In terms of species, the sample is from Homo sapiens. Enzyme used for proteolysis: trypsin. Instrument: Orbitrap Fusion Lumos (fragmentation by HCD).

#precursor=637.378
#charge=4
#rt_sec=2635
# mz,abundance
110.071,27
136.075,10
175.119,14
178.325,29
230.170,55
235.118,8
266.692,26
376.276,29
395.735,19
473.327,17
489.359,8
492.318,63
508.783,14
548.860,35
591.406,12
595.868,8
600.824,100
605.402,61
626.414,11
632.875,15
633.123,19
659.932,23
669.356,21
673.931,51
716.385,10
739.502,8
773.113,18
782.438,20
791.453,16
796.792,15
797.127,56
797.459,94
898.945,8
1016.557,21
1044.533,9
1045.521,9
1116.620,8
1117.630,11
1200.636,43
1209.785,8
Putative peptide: (tmt)-PLAK(tmt)DLLHPSPEEEK(tmt)R
Confidence in the match: almost certain, 99%
Alternatives: none
Elemental formula: C106[13C]12H195N26[15N]3O32; From protein: Small ribosomal subunit protein eS27 (RPS27, P42677); Species: Homo sapiens; Neutral mass: 2545.483 Da; Order taken from the database: P1-D5, P9-S10, P11-E12
Matched peaks: 600.824 is y8++, 492.318 is b5++, 605.402 is b7++, 230.170 is cleaved tag, 673.931 is b8++, 1200.636 is y8+, 548.860 is b6++, 110.071 is immonium H, 266.692 is y2++, 1016.557 is y6+, 669.356 is y9++, 782.438 is y11++, 633.123 is precursor-NH3++++, 395.735 is y4++, 632.875 is precursor-H2O++++, 508.783 is y6++, 175.119 is y1+, 1209.785 is b7+, 235.118 is internal HP